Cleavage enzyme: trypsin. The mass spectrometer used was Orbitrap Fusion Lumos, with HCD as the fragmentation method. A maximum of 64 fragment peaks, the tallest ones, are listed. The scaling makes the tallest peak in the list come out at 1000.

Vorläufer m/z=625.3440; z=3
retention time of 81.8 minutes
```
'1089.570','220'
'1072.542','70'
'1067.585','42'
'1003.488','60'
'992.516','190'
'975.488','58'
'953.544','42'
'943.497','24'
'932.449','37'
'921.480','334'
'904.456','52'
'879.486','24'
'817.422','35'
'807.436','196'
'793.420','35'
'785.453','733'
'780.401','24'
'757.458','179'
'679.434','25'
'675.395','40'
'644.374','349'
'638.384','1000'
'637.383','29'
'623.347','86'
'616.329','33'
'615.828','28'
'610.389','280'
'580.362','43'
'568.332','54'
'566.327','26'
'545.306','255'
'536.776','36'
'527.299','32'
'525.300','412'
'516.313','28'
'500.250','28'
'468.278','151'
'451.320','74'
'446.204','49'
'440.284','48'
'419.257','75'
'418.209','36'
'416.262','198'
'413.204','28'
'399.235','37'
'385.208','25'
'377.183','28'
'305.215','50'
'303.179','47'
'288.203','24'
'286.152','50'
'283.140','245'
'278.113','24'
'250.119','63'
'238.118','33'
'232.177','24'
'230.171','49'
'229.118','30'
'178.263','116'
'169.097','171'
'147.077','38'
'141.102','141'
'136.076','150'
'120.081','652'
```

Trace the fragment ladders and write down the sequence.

The precursor's neutral mass is 1873.010 Da, given m/z 625.3440 and charge 3+.

y-ion ladder, read starting at the C-terminus, from H2O plus a proton (19.018):
y1 147.077: +128.059 = Q
y2 303.179: +156.102 = R
y3 416.262: +113.083 = L/I
y4 545.306: +129.044 = E
y5 644.374: +99.068 = V
y6 807.436: +163.062 = Y
y7 921.480: +114.044 = N
y8 992.516: +71.036 = A
y9 1089.570: +97.054 = P
The last y ion falls 784.45 short of MH+, which corresponds to an unread stretch

b ladder (N-terminus first), start = proton (1.007):
b1 468.278: +467.271 = Y with the terminal +304.21
b2 525.300: +57.022 = G
b3 638.384: +113.084 = L/I
b4 785.453: +147.069 = F
b6 953.544: +168.091 = a gap (could be A + P, in either order)
b7 1067.585: +114.041 = N

The matched peptide is (tmtpro)-YGLFPANYVELRQ, calculated mass 1873.006 Da. Caveat: nothing in these steps tells L from I.

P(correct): 0.99
Peak assignments: 638.384 b3, 785.453 b4, 120.081 F immonium, 525.300 b2, 644.374 y5, 921.480 y7, 610.389 a3, 545.306 y4, 283.140 int. PAN, 1089.570 y9, 416.262 y3, 807.436 y6, 992.516 y8, 757.458 a4, 169.097 int. PA, 468.278 b1, 136.076 Y immonium, 141.102 int. PA-CO, 1072.542 y9-NH3, 250.119 int. NY-CO, 975.488 y8-NH3, 904.456 y7-NH3, 305.215 intact tag, 286.152 y2-NH3, 446.204 int. PANY, 440.284 a1, 303.179 y2, 953.544 b6, 1067.585 b7, 147.077 y1, 399.235 y3-NH3, 536.776 y9-NH3++, 527.299 y4-H2O, 229.118 int. VE, 377.183 int. NYV, 278.113 int. NY